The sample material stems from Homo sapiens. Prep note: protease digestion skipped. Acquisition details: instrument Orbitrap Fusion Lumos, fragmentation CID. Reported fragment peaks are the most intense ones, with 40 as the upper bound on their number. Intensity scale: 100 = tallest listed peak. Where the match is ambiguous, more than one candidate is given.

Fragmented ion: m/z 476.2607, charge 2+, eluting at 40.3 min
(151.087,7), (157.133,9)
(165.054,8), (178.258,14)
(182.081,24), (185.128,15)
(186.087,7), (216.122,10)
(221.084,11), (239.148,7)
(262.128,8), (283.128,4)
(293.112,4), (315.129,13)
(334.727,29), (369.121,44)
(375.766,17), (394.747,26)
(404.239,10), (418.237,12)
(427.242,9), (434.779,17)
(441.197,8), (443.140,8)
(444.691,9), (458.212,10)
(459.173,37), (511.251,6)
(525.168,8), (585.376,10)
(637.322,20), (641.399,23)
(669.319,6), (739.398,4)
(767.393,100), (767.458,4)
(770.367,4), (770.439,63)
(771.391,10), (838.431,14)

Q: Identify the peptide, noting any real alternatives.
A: IAGSKALEY
Match probability: 98%

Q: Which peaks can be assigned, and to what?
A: y1 at 182.081, y7 at 767.393, y8 at 838.431, b2 at 185.128, b7 at 641.399, b8 at 770.439, y2-H2O at 293.112, a2 at 157.133

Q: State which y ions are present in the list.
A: y1, y7 and y8.